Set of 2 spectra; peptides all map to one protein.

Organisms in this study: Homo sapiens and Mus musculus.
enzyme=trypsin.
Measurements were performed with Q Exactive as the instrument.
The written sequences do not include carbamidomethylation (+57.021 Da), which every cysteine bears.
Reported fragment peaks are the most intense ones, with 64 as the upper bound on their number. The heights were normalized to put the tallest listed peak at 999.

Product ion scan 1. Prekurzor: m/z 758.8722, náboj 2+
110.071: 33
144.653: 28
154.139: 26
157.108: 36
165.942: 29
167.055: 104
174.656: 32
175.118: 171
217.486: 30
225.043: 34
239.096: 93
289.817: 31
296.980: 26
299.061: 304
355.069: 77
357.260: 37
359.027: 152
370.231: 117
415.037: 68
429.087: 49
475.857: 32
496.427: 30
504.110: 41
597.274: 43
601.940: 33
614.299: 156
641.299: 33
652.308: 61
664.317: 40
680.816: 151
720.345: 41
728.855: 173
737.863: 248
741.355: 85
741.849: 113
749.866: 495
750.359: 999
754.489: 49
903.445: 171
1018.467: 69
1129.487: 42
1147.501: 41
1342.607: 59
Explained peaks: 175.118 -> y1 +R | 641.299 -> y6 | 903.445 -> y8 +YV | 1018.467 -> y9 +D | 1147.501 -> y10 +E | 652.308 -> y11 2+ +R | 370.231 -> b3 +GRR | 614.299 -> b5 +ED | 1342.607 -> b12 | 157.108 -> y1-H2O | 1129.487 -> y10-H2O | 597.274 -> b5-NH3 | 749.866 -> precursor-H2O 2+ | 750.359 -> precursor-NH3 2+ | 110.071 -> immonium H
Proposed peptide: GRREDYVGGQSHR (prob. 99%)

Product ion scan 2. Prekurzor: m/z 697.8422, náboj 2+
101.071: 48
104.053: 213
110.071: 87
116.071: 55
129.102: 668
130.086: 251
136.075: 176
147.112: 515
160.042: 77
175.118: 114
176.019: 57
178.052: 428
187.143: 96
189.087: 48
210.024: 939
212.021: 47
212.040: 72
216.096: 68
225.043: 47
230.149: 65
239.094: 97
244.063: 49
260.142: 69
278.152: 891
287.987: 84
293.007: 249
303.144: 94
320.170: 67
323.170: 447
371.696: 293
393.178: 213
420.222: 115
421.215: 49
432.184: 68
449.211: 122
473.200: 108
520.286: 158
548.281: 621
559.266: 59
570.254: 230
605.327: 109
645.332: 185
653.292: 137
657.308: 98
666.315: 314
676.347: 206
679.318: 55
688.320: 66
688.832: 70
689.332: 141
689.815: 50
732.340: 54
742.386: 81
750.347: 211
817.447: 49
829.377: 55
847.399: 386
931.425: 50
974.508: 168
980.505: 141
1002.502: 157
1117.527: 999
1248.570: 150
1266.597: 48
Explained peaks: 147.112 -> y1 +K | 278.152 -> y2 +M | 393.178 -> y3 +D | 653.292 -> y5 +PY | 750.347 -> y6 +P | 847.399 -> y7 +P | 320.170 -> b2 +YR | 449.211 -> b3 +E | 548.281 -> b4 +V | 645.332 -> b5 +P | 323.170 -> b5 2+ | 742.386 -> b6 +P | 371.696 -> b6 2+ | 420.222 -> b7 2+ +P | 1002.502 -> b8 +Y | 1117.527 -> b9 +D | 559.266 -> b9 2+ | 1248.570 -> b10 +M | 129.102 -> y1-H2O | 130.086 -> y1-NH3 | 260.142 -> y2-H2O | 732.340 -> y6-H2O | 303.144 -> b2-NH3 | 432.184 -> b3-NH3 | 421.215 -> a3 | 520.286 -> a4 | 974.508 -> a8 | 688.832 -> precursor-H2O 2+ | 689.332 -> precursor-NH3 2+ | 473.200 -> PPYD internal | 570.254 -> PPPYD internal | 104.053 -> immonium M | 136.075 -> immonium Y
Proposed peptide: YREVPPPYDMK (prob. 99%)

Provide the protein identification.
E3 ubiquitin-protein ligase RBBP6 (RBBP6, Q7Z6E9, Homo sapiens).